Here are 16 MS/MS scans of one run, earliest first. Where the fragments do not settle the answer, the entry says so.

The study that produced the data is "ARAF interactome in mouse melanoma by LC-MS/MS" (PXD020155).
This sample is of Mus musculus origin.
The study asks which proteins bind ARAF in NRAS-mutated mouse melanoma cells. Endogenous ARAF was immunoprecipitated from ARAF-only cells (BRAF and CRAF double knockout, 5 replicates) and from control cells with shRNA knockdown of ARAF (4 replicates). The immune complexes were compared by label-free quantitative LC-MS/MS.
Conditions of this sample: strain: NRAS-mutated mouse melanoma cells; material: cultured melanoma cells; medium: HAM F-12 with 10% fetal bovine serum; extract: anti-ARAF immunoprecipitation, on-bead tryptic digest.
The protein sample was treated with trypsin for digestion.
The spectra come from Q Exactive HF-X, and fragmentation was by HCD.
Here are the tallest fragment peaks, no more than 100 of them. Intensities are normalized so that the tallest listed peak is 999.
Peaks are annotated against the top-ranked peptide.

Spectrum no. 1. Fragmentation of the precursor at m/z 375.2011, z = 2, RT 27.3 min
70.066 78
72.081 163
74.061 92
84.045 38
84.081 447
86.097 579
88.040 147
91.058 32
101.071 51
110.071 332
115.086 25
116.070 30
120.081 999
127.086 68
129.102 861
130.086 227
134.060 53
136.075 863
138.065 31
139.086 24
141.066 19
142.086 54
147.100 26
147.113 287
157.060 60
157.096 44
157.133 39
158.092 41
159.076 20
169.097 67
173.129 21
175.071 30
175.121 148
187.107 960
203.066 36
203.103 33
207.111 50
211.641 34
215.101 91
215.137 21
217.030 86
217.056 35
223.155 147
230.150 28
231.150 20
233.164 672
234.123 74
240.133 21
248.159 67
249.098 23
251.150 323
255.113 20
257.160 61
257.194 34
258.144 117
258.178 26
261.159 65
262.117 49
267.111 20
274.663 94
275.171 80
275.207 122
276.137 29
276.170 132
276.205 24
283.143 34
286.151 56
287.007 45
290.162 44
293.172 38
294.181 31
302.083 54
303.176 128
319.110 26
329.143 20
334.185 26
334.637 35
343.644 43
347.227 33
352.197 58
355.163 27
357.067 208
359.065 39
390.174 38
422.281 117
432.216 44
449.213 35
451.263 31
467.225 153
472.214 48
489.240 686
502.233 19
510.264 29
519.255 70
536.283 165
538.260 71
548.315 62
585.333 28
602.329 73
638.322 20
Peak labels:
ion	m/z
y1+ +R	175.121
y3+ +GA	303.176
y4+ +E	432.216
y5+ +G	489.240
y6+ +I	602.329
b2+ +FI	261.159
y1-NH3+	158.092
y3-NH3+	286.151
y5-NH3+	472.214
a2+	233.164
E-H2O immonium	84.045
L/I immonium	86.097
F immonium	120.081
Top candidate: FIGEGAR [more likely than not]
Neutral mass: 748.388 Da

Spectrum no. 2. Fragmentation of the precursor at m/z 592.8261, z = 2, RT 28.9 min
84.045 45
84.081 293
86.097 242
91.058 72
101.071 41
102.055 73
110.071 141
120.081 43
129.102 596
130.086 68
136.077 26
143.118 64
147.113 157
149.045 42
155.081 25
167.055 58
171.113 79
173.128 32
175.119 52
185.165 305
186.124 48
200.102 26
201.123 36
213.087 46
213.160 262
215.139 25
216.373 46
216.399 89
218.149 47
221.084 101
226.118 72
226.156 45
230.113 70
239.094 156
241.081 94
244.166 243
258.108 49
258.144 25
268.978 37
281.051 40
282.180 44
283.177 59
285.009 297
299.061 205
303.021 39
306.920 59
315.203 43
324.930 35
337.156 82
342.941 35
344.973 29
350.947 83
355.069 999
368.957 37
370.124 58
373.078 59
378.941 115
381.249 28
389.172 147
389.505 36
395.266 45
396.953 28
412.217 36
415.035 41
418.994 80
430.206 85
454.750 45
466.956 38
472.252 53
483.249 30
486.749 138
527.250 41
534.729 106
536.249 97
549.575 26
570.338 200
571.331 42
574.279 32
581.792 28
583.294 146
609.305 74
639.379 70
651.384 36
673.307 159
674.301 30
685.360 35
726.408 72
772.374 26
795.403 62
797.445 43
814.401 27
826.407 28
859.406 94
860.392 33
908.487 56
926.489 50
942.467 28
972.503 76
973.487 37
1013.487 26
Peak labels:
ion	m/z
y1+ +K	147.113
y5+	536.249
y6+ +H	673.307
y6++	337.156
y7+ +V	772.374
y8+ +S	859.406
y8++	430.206
y9++ +I	486.749
b2+ +LV	213.160
y1-H2O+	129.102
y1-NH3+	130.086
y2-NH3+	258.144
y5-CH4SO+	472.252
y6-CH4SO+	609.305
y9-CH4SO+	908.487
y9-CH4SO++	454.750
b4-H2O+	395.266
a2+	185.165
Q-NH3 immonium	84.045
K-NH3 immonium	84.081
L/I immonium	86.097
Q immonium	101.071
H immonium	110.071
Top candidate: LVISVHGGM[Oxidation]QK [almost certain]
Modifications: oxidation on M9
Calculated monoisotopic mass: 1183.6383 Da
Neutral mass: 1183.638 Da
Order not fixed by the main ion series: L1-V2, G7-Q10

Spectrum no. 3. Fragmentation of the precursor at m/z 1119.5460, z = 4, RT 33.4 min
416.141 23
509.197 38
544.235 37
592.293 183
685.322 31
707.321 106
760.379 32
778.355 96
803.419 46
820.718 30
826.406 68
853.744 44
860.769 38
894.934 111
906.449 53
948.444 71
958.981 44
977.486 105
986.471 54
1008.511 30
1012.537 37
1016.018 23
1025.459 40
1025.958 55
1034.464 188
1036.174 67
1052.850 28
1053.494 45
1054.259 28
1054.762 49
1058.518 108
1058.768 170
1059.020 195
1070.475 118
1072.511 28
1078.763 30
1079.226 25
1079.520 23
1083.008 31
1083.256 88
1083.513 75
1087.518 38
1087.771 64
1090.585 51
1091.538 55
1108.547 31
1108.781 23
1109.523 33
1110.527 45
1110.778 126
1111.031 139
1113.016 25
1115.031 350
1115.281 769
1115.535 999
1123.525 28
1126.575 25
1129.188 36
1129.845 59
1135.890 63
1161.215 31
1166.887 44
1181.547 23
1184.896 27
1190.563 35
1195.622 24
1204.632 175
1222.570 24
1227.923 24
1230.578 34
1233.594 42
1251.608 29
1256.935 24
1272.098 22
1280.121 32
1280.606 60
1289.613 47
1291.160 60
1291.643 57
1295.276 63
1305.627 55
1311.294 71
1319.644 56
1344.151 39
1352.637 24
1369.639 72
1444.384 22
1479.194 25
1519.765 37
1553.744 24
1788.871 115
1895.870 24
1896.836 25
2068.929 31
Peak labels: none made
Top candidate: unidentified
Neutral mass: 4474.155 Da

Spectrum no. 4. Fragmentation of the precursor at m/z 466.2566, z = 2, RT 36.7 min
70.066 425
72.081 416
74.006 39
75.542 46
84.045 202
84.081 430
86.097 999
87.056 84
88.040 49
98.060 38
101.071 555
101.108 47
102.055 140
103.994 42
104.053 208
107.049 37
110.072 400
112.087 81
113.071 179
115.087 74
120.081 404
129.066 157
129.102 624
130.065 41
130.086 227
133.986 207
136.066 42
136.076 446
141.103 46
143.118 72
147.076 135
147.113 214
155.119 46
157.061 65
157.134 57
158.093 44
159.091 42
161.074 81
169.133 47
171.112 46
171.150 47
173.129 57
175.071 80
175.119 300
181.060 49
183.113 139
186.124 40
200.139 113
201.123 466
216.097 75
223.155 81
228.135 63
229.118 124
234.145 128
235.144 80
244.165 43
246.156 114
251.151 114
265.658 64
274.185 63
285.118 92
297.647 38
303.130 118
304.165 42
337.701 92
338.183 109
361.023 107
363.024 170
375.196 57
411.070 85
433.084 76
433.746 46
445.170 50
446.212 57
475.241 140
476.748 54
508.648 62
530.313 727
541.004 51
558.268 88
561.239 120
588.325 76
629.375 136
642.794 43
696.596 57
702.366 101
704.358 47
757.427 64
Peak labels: none made
Top candidate: unassigned
Neutral mass: 930.499 Da

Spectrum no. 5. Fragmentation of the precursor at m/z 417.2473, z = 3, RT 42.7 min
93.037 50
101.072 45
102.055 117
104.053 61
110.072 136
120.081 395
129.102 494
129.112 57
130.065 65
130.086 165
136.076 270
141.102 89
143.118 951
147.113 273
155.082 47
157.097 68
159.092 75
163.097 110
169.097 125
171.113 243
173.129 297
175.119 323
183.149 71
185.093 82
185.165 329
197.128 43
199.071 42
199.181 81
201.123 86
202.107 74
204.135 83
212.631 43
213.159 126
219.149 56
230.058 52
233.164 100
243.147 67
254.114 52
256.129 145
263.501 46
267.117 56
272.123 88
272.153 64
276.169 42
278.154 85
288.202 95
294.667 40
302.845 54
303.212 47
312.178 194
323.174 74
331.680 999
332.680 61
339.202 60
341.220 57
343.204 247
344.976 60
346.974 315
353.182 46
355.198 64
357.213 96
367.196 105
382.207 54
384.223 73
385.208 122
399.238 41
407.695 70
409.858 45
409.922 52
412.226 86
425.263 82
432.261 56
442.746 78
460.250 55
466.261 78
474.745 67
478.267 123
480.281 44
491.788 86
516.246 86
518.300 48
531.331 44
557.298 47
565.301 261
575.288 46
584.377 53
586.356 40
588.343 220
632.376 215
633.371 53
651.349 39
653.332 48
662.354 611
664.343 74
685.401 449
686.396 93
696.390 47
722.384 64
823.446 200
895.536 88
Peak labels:
ion	m/z
y1+ +K	147.113
y2+ +R	303.212
y5+ +GLD	588.343
y6+ +P	685.401
y6++	343.204
y8+ +PL	895.536
y9++ +S	491.788
y11+++ +PA	384.223
b2+ +VP	197.128
b4+ +AS	355.198
y1-H2O+	129.102
y1-NH3+	130.086
y10-H2O++	518.300
R immonium	129.112
Top candidate: VPASPLPGLDRK [highly likely]
Modifications: none
Calculated monoisotopic mass: 1248.7190 Da
Neutral mass: 1248.720 Da
Order not fixed by the main ion series: P5-L6, G8-D10

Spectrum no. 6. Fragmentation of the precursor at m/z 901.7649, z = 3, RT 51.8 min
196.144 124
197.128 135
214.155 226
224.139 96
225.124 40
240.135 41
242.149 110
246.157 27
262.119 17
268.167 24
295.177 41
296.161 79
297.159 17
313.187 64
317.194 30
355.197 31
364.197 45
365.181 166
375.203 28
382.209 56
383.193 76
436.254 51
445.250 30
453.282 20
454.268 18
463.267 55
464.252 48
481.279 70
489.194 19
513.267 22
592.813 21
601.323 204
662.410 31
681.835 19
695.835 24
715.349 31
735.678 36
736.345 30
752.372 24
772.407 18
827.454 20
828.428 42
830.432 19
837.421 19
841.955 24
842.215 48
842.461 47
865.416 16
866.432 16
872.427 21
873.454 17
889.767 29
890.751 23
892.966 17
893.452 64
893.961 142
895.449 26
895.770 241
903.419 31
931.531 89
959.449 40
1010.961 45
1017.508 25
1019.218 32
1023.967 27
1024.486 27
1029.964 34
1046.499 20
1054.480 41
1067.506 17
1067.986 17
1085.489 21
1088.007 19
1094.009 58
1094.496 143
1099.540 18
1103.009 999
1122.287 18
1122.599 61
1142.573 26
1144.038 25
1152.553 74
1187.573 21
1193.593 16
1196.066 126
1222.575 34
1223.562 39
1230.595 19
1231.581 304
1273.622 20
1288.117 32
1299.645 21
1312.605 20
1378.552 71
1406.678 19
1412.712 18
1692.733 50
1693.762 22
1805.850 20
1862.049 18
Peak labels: none made
Top candidate: unassigned
Neutral mass: 2702.273 Da

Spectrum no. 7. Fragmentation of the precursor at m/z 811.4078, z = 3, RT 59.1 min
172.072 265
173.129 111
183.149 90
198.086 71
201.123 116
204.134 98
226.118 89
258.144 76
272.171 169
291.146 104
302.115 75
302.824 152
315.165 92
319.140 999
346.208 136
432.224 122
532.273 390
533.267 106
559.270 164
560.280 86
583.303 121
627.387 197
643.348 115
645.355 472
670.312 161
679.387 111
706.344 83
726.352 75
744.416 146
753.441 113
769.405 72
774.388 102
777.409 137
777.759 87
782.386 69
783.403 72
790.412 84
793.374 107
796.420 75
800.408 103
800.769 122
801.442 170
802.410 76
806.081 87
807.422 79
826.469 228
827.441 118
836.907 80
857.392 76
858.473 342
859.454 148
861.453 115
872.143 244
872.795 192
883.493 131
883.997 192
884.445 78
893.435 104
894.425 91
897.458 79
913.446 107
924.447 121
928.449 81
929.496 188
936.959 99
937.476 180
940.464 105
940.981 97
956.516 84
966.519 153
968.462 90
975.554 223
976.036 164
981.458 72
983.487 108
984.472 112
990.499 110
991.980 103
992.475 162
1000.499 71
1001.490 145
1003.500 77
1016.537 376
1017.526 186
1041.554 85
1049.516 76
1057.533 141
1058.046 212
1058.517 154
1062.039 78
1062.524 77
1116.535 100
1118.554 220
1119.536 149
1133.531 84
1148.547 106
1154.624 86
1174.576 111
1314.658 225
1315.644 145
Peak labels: none made
Top candidate: unidentified
Neutral mass: 2431.202 Da

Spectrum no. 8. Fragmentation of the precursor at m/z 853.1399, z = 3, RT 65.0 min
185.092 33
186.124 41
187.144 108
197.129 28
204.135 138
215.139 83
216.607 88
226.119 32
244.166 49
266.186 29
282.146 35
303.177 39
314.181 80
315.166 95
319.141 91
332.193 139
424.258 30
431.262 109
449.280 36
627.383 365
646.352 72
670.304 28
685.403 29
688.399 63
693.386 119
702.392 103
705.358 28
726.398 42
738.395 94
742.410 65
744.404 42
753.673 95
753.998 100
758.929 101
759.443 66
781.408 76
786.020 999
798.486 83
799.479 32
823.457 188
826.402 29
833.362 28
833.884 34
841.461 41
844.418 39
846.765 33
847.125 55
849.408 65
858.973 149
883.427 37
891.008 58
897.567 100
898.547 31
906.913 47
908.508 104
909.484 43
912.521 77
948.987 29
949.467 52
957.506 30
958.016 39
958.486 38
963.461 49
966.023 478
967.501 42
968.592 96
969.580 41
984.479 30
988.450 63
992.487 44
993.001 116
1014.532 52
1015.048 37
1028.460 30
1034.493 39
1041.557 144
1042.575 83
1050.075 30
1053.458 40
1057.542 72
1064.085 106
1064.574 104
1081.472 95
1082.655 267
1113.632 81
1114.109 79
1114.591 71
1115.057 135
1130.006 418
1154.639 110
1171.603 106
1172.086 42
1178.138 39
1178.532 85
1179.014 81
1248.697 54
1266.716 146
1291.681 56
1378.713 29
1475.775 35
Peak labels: none made
Top candidate: not identified
Neutral mass: 2556.398 Da

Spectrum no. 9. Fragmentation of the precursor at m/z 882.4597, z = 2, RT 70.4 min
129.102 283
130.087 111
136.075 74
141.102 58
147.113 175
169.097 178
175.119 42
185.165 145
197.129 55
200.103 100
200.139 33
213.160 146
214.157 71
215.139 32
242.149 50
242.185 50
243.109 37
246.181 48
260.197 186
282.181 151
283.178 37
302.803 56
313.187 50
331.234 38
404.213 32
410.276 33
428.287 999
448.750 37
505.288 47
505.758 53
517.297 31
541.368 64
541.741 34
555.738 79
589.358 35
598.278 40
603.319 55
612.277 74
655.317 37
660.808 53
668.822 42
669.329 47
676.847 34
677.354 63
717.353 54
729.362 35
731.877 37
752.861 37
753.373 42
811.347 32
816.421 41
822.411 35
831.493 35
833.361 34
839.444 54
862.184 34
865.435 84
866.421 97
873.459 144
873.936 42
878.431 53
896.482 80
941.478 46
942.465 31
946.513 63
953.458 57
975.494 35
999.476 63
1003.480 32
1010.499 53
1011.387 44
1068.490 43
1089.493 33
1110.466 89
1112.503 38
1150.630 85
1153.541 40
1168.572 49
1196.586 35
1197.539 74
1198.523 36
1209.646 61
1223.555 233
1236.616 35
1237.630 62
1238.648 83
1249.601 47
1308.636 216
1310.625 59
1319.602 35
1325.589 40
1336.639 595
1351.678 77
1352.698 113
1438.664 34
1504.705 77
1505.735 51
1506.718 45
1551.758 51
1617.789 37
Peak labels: none made
Top candidate: unknown
Neutral mass: 1762.905 Da

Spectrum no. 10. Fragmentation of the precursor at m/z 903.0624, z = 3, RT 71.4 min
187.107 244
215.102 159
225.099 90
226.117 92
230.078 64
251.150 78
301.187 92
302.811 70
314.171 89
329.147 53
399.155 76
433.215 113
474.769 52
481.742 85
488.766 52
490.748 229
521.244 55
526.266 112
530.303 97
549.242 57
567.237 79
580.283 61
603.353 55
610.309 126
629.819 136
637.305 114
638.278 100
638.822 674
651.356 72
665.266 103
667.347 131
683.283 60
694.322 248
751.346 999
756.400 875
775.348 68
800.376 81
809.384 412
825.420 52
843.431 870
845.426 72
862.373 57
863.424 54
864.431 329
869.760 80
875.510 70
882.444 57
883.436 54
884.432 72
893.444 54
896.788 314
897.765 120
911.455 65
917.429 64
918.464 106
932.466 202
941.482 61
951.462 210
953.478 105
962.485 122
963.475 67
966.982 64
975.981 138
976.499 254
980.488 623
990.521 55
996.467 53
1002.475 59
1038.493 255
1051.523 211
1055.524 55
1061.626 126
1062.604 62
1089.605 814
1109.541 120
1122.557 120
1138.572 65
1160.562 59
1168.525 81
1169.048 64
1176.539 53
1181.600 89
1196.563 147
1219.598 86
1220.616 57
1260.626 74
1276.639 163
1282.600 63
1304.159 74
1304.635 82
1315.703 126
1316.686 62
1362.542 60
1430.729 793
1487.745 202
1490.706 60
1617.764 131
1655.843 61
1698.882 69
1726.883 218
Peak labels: none made
Top candidate: not identified
Neutral mass: 2706.165 Da

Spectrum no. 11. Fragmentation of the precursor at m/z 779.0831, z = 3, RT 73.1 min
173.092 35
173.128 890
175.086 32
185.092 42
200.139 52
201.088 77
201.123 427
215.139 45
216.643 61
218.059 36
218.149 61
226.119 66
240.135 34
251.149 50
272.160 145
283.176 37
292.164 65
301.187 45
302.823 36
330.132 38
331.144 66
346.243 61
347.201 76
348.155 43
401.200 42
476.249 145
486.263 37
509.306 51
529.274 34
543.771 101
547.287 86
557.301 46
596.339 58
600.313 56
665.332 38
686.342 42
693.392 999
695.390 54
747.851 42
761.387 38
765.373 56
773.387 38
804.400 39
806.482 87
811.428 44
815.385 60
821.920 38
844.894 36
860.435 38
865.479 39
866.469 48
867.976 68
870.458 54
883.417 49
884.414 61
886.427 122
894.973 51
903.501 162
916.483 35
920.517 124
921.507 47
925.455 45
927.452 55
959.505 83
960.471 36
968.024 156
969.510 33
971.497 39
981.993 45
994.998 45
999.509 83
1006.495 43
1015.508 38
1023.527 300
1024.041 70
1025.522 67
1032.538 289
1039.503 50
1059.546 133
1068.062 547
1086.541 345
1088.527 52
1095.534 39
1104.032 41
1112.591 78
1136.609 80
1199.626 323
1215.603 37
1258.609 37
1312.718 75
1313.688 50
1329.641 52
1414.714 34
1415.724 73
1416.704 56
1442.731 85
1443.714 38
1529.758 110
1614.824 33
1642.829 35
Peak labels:
ion	m/z
y2+ +AK	218.149
y3+ +K	346.243
y4+ +Y	509.306
y7+ +VQE	865.479
y9++ +EV	547.287
b7+	804.400
b10++ +VPL	557.301
b12++ +EE	686.342
b18++	1059.546
y2-H2O+	200.139
y2-NH3+	201.123
y12-NH3+	1415.724
b19-NH3++	1086.541
Top candidate: SHKQHSVVPLEEVVQEYKAK [less likely]
Neutral mass: 2334.227 Da

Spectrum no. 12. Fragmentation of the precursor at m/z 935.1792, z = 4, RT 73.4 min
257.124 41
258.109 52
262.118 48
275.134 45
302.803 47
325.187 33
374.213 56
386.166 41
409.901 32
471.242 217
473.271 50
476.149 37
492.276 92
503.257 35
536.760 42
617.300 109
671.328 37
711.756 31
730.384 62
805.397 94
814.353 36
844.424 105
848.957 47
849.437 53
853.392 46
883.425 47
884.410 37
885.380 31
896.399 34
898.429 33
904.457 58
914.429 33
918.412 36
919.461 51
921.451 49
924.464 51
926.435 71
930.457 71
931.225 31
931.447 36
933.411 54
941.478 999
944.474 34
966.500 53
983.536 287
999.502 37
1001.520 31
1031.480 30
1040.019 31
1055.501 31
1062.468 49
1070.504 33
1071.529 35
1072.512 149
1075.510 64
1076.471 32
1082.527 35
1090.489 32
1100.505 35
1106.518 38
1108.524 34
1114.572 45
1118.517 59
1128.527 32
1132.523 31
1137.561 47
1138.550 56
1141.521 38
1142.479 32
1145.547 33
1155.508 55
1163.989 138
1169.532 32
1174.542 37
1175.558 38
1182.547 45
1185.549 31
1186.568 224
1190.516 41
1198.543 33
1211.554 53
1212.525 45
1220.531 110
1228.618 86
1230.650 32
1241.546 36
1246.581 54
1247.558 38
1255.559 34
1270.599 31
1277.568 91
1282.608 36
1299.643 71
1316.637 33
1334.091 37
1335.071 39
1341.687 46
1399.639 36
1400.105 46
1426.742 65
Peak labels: none made
Top candidate: no confident match
Neutral mass: 3736.688 Da

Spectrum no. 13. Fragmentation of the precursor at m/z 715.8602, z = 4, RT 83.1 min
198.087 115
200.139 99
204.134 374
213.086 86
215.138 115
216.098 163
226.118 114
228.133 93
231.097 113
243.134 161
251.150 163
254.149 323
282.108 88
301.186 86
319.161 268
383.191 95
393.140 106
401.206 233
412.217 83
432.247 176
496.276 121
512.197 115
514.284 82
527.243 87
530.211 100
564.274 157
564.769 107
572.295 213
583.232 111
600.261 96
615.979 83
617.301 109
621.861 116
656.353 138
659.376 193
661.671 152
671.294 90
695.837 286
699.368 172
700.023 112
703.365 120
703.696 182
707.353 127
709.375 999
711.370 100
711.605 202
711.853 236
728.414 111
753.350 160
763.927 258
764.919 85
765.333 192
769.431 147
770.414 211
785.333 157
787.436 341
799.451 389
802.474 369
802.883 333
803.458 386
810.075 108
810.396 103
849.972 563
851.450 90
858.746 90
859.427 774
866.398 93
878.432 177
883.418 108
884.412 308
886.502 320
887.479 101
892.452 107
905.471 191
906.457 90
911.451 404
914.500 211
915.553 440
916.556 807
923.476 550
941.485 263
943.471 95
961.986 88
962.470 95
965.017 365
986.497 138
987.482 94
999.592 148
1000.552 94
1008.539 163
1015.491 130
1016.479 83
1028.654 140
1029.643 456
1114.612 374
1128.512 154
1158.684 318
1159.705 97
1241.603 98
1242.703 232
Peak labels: none made
Top candidate: none found
Neutral mass: 2859.412 Da
Several fragments fit a peptide of similar m/z: QSTETAANVKDLVQNLLDGK, 3+, precursor 715.38. Ions: y2+ 204.134, b2+ 216.098, y3+ 319.161, y4+ 432.247, y6+ 659.376, y7+ 787.436, y8+ 886.502, y10+ 1114.612, y11+ 1242.703

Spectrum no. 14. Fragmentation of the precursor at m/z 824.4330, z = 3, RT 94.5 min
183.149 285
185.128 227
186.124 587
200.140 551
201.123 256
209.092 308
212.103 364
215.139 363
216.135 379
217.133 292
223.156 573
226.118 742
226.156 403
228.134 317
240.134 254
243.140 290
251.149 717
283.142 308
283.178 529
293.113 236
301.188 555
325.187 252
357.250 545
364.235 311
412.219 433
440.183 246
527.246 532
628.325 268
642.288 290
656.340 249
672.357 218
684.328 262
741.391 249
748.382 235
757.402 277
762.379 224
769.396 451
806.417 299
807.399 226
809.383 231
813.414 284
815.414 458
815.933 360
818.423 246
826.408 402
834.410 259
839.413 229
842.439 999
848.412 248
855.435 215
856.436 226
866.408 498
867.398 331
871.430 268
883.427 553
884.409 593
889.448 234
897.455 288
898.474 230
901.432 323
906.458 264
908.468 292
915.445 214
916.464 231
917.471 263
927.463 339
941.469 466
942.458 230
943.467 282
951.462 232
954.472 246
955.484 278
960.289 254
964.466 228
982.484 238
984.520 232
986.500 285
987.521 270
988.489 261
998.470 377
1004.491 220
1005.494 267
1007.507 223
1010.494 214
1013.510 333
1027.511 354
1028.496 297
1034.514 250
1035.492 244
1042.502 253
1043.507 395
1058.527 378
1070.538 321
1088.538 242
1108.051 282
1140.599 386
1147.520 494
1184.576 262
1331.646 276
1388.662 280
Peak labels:
ion	m/z
y3+ +PLK	357.250
y7+	842.439
b7+	889.448
b9+ +EE	1147.520
b11+ +LA	1331.646
b12+ +G	1388.662
b14++ +KL	815.414
b7-H2O+	871.430
b14-H2O++	806.417
b15-NH3++	855.435
precursor-H2O+++	818.423
Top candidate: EEVLRDFEELAGKLPWSDPLK [less likely]
Neutral mass: 2470.277 Da

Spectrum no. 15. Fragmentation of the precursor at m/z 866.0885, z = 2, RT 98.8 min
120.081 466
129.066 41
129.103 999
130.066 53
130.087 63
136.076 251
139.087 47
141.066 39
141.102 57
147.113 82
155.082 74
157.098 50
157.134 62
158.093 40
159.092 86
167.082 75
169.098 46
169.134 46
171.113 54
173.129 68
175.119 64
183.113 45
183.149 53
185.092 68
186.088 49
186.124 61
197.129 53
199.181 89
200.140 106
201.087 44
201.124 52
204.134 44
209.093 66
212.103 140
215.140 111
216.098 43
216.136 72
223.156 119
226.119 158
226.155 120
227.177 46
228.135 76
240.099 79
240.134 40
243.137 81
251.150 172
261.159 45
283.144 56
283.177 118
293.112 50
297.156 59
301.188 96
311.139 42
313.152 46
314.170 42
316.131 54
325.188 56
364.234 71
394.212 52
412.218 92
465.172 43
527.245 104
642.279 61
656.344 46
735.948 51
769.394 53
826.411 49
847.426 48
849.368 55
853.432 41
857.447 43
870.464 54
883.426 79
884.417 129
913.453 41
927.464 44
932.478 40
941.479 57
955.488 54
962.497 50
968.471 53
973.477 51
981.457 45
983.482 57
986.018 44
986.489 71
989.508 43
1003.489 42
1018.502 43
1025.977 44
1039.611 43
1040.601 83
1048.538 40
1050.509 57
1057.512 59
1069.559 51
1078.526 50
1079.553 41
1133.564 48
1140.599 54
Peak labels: none made
Top candidate: no confident match
Neutral mass: 1730.162 Da

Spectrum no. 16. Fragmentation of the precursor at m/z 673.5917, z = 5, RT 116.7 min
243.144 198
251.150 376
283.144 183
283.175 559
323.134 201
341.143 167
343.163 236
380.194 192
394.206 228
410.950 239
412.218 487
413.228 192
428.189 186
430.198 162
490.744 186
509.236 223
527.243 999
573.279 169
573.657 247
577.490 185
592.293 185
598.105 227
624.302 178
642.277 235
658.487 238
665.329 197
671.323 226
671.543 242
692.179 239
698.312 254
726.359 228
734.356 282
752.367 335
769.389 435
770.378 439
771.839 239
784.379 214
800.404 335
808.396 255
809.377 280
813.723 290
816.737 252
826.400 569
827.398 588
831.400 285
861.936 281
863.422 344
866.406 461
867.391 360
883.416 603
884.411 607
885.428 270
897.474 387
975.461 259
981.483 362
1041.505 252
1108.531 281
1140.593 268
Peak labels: none made
Top candidate: no confident match
Neutral mass: 3362.922 Da